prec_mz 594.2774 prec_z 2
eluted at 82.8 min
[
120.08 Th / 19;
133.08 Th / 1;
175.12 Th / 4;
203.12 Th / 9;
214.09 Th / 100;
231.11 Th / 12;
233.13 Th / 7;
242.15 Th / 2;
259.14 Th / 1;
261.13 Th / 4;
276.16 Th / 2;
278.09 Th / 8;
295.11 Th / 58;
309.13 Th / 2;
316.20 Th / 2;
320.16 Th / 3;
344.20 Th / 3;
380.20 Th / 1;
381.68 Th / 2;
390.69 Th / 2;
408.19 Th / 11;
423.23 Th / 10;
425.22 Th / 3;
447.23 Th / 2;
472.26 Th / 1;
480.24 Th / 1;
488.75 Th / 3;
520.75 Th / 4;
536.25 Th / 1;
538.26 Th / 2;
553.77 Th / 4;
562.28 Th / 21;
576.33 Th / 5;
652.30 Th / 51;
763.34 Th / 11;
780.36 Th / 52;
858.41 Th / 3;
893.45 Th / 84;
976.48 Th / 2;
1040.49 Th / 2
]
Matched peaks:
y1 +R	175.12
y3 +FT	423.23
y4 +D	538.26
y6 +GG	652.30
y7 +Q	780.36
y7 2+	390.69
y8 +I	893.45
y8 2+	447.23
y9 +M(ox)	1040.49
y9 2+	520.75
b2 +FM(ox)	295.11
b3 +I	408.19
b4 +Q	536.25
y2-NH3	259.14
y7-NH3	763.34
y7-H2O 2+	381.68
y9-CH4SO	976.48
y9-CH4SO 2+	488.75
b2-CH4SO	231.11
b3-CH4SO	344.20
b4-CH4SO	472.26
a3	380.20
parent-CH4SO 2+	562.28
int(M(ox)I-CO)	233.13
int(IQ)	242.15
int(M(ox)I)	261.13
imm. F	120.08
Call: FM(ox)IQGGDFTR
Assignment confidence: firm, 99%
Mods: oxidation on M2
Formula: C52H78N14O16S
Error: -3.2 ppm
Intensity explained: 72%
Observed mass: 1186.540 Da
Residues the ladder does not order: F8-T9

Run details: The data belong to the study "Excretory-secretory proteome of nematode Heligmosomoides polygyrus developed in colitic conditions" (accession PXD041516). This sample is of Heligmosomoides polygyrus bakeri origin. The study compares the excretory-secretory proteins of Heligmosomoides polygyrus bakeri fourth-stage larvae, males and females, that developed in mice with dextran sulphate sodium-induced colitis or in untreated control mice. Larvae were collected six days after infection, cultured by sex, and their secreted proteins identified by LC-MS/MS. Sample details: material: excretory-secretory products; time: L4 stage (6 days post infection). Enzyme: trypsin. Acquisition instrument: LTQ Orbitrap Elite.